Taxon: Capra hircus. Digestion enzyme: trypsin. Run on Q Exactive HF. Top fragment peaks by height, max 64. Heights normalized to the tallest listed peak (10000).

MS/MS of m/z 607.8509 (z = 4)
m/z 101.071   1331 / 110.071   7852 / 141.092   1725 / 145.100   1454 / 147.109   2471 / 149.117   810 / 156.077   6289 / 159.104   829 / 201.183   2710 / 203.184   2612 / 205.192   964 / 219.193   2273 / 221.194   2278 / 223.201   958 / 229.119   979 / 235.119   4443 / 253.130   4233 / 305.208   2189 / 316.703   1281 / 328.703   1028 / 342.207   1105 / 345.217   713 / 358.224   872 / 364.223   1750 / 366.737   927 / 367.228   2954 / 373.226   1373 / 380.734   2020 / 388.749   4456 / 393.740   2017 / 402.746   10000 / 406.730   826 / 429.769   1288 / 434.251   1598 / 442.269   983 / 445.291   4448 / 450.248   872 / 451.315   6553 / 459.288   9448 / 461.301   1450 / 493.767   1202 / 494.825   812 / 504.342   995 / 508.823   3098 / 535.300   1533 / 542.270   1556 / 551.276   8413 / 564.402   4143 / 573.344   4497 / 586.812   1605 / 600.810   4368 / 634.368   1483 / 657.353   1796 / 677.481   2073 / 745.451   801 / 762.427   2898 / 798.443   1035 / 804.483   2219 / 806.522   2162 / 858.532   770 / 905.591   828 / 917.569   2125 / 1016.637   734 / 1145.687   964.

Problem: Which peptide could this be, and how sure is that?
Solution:
* [iTRAQ8plex]-ETVQHSDVLFLAVK[iTRAQ8plex]PH (prob. 99%)

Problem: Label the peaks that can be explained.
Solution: b7(2+) 551.276 | H immonium 110.071 | y1 156.077 | y2-18 235.119 | b8(2+) 600.810 | y2 253.130 | b4 762.427 | b9(2+) 657.353 | b1 434.251 | b7-18(2+) 542.270 | b2 535.300 | b3 634.368 | Q immonium 101.071 | b6(2+) 493.767 | b5(2+) 450.248